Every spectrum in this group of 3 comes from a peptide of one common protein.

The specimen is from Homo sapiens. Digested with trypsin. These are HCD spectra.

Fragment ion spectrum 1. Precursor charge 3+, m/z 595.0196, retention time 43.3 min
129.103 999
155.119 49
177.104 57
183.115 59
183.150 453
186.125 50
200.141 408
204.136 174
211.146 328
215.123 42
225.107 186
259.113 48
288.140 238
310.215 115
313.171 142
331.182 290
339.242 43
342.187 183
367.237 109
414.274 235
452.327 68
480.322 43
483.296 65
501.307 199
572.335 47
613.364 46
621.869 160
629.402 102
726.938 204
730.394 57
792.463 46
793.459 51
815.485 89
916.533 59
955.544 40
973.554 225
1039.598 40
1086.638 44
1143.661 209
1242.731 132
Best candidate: AKMPIVGLGTWKSPLGK - 99%
Ion assignments: 129.103 -> y1-H2O; 183.150 -> int. PI-CO; 200.141 -> b2; 211.146 -> int. PI; 331.182 -> b3; 414.274 -> y4; 973.554 -> y9; 1143.661 -> y11; 726.938 -> y14(2+); 501.307 -> y5; 342.187 -> int. MPI; 204.136 -> y2; 621.869 -> y12(2+); 313.171 -> b3-H2O; 1242.731 -> y12; 310.215 -> int. PIV; 367.237 -> int. PIVG; 629.402 -> y6; 815.485 -> y7; 483.296 -> y5-H2O; 916.533 -> y8; 183.115 -> b2-NH3; 186.125 -> y2-H2O; 572.335 -> y11(2+); 792.463 -> y15(2+); 1086.638 -> y10; 480.322 -> int. PIVGL; 955.544 -> y9-H2O

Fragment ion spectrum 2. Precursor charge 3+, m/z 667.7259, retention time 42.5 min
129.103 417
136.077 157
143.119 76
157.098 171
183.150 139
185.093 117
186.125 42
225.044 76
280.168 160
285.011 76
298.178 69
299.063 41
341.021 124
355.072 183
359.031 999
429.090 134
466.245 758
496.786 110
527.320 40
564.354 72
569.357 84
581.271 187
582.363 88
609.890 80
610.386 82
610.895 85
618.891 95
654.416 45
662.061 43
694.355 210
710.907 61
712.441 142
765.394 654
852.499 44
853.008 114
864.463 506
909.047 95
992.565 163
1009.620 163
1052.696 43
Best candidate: SPLGKVKEAVKVAIDAGYR - 99%
Ion assignments: 466.245 -> y4; 765.394 -> y7; 864.463 -> y8; 694.355 -> y6; 581.271 -> y5; 157.098 -> a2; 992.565 -> y9; 280.168 -> b3-H2O; 136.077 -> Y immonium; 185.093 -> b2; 496.786 -> y9(2+); 618.891 -> b12(2+); 909.047 -> y17(2+); 582.363 -> b6; 569.357 -> b11(2+); 609.890 -> b12-H2O(2+); 564.354 -> b6-H2O; 298.178 -> b3; 654.416 -> b13(2+); 852.499 -> y16(2+); 186.125 -> int. GK

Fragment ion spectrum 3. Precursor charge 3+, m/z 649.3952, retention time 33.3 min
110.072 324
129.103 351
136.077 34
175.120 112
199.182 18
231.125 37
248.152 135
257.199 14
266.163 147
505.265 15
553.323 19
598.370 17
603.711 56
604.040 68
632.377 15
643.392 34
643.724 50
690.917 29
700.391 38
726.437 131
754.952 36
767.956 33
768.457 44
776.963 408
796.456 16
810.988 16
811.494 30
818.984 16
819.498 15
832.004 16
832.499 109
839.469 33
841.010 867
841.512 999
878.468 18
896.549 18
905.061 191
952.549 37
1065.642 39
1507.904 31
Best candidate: HKKTAAQVLIRFHIQR - 99%
Ion assignments: 841.512 -> y14(2+) iso1; 841.010 -> y14(2+); 776.963 -> y13(2+); 110.072 -> H immonium; 905.061 -> y15(2+); 266.163 -> b2; 248.152 -> b2-H2O; 726.437 -> y12(2+); 175.120 -> y1; 832.499 -> y14-NH3(2+); 604.040 -> y15(3+) iso1; 603.711 -> y15(3+); 643.724 -> p-NH3(3+); 768.457 -> y13-NH3(2+); 1065.642 -> y8-NH3; 700.391 -> y5; 952.549 -> y7-NH3; 643.392 -> p-H2O(3+); 767.956 -> y13-H2O(2+); 839.469 -> y6-NH3; 690.917 -> y11(2+); 553.323 -> y4; 896.549 -> y15-NH3(2+); 832.004 -> y14-H2O(2+); 257.199 -> int. KK

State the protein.
Aldo-keto reductase family 1 member B10 (AKR1B10, O60218).

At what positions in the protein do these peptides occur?
AKMPIVGLGTWKSPLGK (11-27), SPLGKVKEAVKVAIDAGYR (23-41), HKKTAAQVLIRFHIQR (241-256).

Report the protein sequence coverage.
Out of 316 residues, 47; that is 15%.